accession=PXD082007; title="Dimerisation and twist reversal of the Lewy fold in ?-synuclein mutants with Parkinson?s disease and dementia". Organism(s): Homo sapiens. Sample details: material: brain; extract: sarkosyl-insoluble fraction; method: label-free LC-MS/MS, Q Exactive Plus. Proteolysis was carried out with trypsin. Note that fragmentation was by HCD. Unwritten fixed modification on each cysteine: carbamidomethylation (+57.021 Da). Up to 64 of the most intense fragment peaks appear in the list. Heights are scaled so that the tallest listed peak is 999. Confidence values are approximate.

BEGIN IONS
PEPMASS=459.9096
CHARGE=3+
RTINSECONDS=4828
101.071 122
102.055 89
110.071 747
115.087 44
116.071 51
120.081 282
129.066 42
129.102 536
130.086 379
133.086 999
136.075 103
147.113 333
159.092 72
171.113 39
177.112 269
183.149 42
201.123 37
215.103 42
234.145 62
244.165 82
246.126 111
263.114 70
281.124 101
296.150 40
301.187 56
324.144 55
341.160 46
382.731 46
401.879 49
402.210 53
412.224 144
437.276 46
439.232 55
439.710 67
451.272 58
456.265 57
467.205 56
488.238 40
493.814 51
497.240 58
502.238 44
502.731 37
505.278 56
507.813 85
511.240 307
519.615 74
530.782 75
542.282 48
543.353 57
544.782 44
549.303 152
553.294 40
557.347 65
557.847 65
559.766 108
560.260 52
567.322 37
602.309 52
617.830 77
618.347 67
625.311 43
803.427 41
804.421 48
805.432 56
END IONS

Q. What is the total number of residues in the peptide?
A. 10 amino acid residues.

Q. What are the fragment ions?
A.
110.071: immonium H
129.102: y1-H2O
130.086: y1-NH3
147.113: y1
511.240: b7^2+
120.081: immonium F
549.303: y8^2+
412.224: y9^3+
559.766: b8^2+
281.124: b2
617.830: y9^2+
159.092: immonium W
263.114: b2-H2O
456.265: y7^2+
467.205: b3
116.071: a1
382.731: y6^2+
502.238: b7-H2O^2+
502.731: b7-NH3^2+

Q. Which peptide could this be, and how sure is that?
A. [Acetyl]-THWFHRNPLK
Confidence in the match: 0.99
Next best: nothing close